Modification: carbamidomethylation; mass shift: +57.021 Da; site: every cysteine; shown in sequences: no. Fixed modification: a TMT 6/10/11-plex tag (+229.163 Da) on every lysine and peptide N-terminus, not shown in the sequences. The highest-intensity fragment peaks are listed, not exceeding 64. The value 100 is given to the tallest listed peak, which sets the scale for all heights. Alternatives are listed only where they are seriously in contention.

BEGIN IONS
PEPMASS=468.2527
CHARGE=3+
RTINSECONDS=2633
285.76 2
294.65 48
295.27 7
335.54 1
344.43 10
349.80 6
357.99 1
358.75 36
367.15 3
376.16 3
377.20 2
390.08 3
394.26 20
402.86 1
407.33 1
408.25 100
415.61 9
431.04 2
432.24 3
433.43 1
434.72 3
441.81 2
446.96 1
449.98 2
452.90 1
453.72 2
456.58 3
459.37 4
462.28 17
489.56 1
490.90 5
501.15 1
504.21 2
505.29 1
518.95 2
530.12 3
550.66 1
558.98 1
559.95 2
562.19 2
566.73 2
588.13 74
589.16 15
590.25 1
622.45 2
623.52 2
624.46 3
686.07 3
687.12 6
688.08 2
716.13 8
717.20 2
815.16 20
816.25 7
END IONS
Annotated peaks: 390.08: y(3) +SQR | 588.13: y(5) +PT | 294.65: y(5)²⁺ | 687.12: y(6) +V | 344.43: y(6)²⁺ | 367.15: b(1) +H | 530.12: b(2) +Y | 716.13: b(3) +W | 358.75: b(3)²⁺ | 815.16: b(4) +V | 408.25: b(4)²⁺ | 456.58: b(5)²⁺ +P | 462.28: p-H2O³⁺ | 589.16: y(5) iso1 | 688.08: y(6) iso1 | 717.20: b(3) iso1 | 816.25: b(4) iso1
Best match: HYWVPTSQR
Confidence in the match: very strong
Chemical formula: C62[13C]4H96N17[15N]O16; Monoisotopic mass: 1401.7356 Da; Precursor error: +0.5 ppm; Share of listed intensity explained: 77%; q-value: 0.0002; Protein: Acyl-coenzyme A thioesterase 8 (Acot8, P58137); Protein's organism: Mus musculus; Precursor neutral mass: 1401.736 Da; Order not shown by the fragments: S7-R9

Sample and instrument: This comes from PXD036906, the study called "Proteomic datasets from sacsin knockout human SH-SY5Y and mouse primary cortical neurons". The biological source of the sample is Mus musculus. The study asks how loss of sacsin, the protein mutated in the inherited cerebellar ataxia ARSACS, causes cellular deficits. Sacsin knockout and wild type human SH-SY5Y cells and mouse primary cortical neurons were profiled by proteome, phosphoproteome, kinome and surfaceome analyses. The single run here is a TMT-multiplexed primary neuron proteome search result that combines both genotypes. The peptides result from digestion with trypsin. Precursors were fragmented using CID. Expect fragment mass errors of up to 0.5 m/z.